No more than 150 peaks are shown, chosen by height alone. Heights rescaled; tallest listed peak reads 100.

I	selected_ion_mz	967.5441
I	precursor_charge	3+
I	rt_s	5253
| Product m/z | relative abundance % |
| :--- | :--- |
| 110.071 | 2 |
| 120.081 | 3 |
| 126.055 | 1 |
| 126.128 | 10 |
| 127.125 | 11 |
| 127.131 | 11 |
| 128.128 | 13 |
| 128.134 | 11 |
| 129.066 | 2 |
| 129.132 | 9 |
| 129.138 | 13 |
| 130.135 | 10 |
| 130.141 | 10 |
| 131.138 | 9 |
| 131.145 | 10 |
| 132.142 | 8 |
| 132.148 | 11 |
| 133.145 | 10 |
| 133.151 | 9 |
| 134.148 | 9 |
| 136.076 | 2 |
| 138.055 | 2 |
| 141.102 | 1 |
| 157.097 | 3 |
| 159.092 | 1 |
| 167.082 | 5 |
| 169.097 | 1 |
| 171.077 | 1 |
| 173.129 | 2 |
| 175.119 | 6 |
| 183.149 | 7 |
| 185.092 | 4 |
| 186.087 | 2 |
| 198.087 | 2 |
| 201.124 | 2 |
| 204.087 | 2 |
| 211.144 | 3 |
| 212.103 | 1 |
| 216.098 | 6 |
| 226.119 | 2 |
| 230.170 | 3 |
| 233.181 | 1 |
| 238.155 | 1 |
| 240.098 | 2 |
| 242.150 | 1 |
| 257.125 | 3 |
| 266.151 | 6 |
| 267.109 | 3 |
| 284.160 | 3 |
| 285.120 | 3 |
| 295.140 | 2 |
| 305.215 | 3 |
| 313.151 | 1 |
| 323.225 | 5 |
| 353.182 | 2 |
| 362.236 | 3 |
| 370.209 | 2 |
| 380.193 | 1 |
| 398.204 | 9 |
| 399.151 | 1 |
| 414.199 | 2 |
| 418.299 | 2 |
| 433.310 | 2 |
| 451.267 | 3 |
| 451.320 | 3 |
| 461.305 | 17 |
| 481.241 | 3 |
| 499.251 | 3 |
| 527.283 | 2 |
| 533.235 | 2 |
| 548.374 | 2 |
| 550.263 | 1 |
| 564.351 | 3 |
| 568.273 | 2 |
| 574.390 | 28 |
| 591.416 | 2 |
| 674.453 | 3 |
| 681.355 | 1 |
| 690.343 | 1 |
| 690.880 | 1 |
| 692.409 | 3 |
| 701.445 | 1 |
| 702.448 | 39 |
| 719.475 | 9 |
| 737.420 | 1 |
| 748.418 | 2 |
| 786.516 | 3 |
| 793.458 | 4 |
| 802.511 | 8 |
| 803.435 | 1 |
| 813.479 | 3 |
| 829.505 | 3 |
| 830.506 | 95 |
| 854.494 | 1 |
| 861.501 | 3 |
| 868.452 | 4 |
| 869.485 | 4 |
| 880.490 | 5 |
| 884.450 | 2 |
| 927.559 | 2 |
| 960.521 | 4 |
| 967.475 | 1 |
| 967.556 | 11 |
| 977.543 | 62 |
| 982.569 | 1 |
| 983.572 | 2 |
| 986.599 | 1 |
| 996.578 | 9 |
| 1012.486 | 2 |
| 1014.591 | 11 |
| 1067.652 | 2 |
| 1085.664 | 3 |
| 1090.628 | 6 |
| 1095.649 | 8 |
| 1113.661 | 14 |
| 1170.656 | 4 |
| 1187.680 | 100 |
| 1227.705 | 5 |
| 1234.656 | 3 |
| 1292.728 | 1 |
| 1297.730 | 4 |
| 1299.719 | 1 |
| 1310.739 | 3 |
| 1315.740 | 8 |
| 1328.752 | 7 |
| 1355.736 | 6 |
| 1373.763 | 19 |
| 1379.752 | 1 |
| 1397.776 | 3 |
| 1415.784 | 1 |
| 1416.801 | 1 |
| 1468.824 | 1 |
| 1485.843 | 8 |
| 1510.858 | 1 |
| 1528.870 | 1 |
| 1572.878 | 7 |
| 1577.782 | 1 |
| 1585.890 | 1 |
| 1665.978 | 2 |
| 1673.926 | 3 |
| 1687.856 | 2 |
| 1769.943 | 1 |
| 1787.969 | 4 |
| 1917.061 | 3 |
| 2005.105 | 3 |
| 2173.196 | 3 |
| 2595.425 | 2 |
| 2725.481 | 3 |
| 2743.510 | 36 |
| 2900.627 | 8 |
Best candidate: (tmtpro)-GVLQQPSVNTSIGQPLPSTQLYLR
Certainty: confident
PTMs: a TMTpro tag on the N-terminus; Precursor mass error: +0.4 ppm; Explained intensity: 80%; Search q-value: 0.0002; Source protein: Zinc finger and BTB domain containing 20 (Zbtb20, D4A1U1); Residues: 474-497; Order not shown by the fragments: Y22-L23
Explained peaks: {"1187.680": "y10+", "830.506": "b5+", "977.543": "y8+", "702.448": "b4+", "574.390": "b3+", "461.305": "b2+", "1113.661": "b8+", "128.128": "reporter ion", "129.138": "reporter ion", "128.134": "reporter ion", "1014.591": "b7+", "132.148": "reporter ion", "127.131": "reporter ion", "127.125": "reporter ion", "130.141": "reporter ion", "131.145": "reporter ion", "126.128": "reporter ion", "130.135": "reporter ion", "133.145": "reporter ion", "129.132": "reporter ion", "131.138": "reporter ion", "398.204": "int PSVN", "996.578": "b7-H2O+", "133.151": "reporter ion", "134.148": "reporter ion", "1485.843": "y13+", "1095.649": "b8-H2O+", "132.142": "reporter ion", "802.511": "a5+", "1315.740": "y11+", "2900.627": "precursor+", "1572.878": "y14+", "1328.752": "b10+", "183.149": "int PL-CO", "175.119": "y1+", "1355.736": "y12-NH3+", "1090.628": "y9+", "266.151": "int PSV-H2O", "216.098": "int NT", "167.082": "int PS-H2O", "880.490": "y7+", "1227.705": "b9+", "793.458": "y6+", "1787.969": "y16+", "185.092": "int PS", "1297.730": "y11-H2O+", "960.521": "y8-NH3+", "1170.656": "y10-NH3+", "692.409": "y5+", "362.236": "b1+", "211.144": "int PL", "451.267": "y3+", "1673.926": "y15+", "1085.664": "a8+", "284.160": "int PSV", "305.215": "cleaved tag", "257.125": "int QQ", "674.453": "a4+", "1310.739": "b10-H2O+", "157.097": "int PS-CO", "499.251": "int PSVNT", "564.351": "y4+", "1397.776": "b11-H2O+", "813.479": "b5-NH3+", "136.076": "immonium Y", "433.310": "a2+", "173.129": "int SI-CO", "186.087": "int GQ", "201.124": "int SI", "198.087": "int NT-H2O", "2595.425": "b22-H2O+", "370.209": "int LQQ", "295.140": "int QPS-H2O", "927.559": "b6+", "226.119": "int QP", "414.199": "int PSTQ", "527.283": "int PSTQL", "313.151": "int QPS", "242.150": "int LQ", "986.599": "a7+", "690.343": "int PSTQLY", "1769.943": "y16-H2O+", "1585.890": "b13+", "1510.858": "b12-H2O+", "1528.870": "b12+", "1468.824": "y13-NH3+", "1415.784": "b11+"}

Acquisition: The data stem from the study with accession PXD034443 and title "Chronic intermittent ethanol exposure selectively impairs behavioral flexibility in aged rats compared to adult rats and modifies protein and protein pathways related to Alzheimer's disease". The biological source of the sample is Rattus norvegicus. Sample conditions: material: hippocampus; time: young adult (8 weeks old at start); tmt mix: ethanol gavage and water gavage rats; fraction: 11. The peptides come from proteins digested with trypsin. The data come from Q Exactive HF.